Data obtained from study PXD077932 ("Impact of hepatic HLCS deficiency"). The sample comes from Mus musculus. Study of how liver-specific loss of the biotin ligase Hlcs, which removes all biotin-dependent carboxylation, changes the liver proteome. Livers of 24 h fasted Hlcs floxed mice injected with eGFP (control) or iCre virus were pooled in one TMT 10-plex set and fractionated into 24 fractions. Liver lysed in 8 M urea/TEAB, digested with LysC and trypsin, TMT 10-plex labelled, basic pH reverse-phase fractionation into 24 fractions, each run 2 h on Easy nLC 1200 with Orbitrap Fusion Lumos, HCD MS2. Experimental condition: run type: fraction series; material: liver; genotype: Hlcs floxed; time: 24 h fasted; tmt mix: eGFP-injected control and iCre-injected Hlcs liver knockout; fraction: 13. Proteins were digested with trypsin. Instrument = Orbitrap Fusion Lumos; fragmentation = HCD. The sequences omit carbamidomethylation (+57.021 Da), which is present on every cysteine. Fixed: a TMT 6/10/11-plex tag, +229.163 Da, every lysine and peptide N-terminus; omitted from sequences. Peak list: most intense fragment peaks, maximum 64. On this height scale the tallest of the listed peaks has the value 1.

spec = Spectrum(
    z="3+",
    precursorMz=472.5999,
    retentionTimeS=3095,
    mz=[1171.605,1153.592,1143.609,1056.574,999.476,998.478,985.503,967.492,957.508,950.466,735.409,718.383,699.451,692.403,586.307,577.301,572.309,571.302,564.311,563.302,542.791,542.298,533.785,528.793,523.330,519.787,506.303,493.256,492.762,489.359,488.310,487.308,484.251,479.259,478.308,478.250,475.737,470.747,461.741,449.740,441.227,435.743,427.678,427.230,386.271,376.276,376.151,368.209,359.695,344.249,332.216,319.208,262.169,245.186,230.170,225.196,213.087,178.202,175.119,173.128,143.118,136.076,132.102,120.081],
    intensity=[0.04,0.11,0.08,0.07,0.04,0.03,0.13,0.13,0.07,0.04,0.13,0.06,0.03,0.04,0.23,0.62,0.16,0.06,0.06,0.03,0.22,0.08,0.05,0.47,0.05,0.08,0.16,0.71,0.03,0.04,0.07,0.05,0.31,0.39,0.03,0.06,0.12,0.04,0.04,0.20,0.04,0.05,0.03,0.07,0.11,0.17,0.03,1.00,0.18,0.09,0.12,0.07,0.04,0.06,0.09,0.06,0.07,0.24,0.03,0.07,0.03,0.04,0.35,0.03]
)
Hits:
#1 RHPDYSVSLL (almost certain, 99%)
Mods: only the fixed ones | Formula: C61[13C]4H103N16[15N]O18 | Theoretical neutral mass: 1414.7772 Da | Mass error: +0.5 ppm | Cleavages seen: 8 of 9 | From protein: Albumin (Alb, P07724) | Precursor neutral mass: 1414.778 Da | Cleavage: one end was not made by the enzyme
Annotated peaks: 368.209 is b4 2+; 493.256 is b6 2+; 577.301 is b8-H2O 2+; 132.102 is y1; 484.251 is b6-H2O 2+; 586.307 is b8 2+; 542.791 is b7 2+; 449.740 is b5 2+; 359.695 is b4-NH3 2+; 506.303 is b2-NH3; 985.503 is b6; 967.492 is b6-H2O; 735.409 is b4; 332.216 is y3; 1153.592 is b8-H2O; 386.271 is b1; 230.170 is tag ion; 1143.609 is a8; 213.087 is internal-PD; 957.508 is a6; 718.383 is b4-NH3; 245.186 is y2; 523.330 is b2; 533.785 is b7-H2O 2+; 136.076 is immonium Y; 1171.605 is b8; 441.227 is b5-NH3 2+; 262.169 is b2 2+; 376.151 is internal-PDY